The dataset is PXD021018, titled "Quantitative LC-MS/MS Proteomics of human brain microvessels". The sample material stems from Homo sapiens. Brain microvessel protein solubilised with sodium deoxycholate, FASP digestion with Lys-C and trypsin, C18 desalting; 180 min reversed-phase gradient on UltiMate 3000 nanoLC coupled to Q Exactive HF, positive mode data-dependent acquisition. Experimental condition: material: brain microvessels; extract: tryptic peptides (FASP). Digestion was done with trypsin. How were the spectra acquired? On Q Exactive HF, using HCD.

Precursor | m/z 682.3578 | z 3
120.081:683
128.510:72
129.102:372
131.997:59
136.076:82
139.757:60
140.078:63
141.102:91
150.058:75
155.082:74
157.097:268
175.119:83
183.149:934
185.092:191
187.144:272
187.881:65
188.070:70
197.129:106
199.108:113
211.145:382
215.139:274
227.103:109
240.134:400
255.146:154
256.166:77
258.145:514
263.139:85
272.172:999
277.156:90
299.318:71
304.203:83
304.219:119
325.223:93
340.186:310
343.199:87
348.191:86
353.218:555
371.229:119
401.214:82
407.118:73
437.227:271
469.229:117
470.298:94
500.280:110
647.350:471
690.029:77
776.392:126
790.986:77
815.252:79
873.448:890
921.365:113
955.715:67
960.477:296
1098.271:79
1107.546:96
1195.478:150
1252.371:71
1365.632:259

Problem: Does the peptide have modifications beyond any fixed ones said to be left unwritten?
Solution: Negative.

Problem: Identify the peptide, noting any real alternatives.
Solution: {"GVTLVPIEEFSPEFVEPR": "99%"}

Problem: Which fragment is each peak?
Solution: 175.119 -> y1 | 272.172 -> y2 | 401.214 -> y3 | 500.280 -> y4 | 647.350 -> y5 | 776.392 -> y6 | 873.448 -> y7 | 437.227 -> y7^2+ | 960.477 -> y8 | 1107.546 -> y9 | 1365.632 -> y11 | 157.097 -> b2 | 258.145 -> b3 | 371.229 -> b4 | 470.298 -> b5 | 255.146 -> y2-17 | 240.134 -> b3-18 | 353.218 -> b4-18 | 129.102 -> a2 | 183.149 -> int PI-28 | 185.092 -> int SP | 187.144 -> int TL-28 | 197.129 -> int VP | 199.108 -> int PE-28 | 211.145 -> int PI | 215.139 -> int TL | 227.103 -> int PE | 340.186 -> int PIE | 469.229 -> int PIEE | 120.081 -> immonium F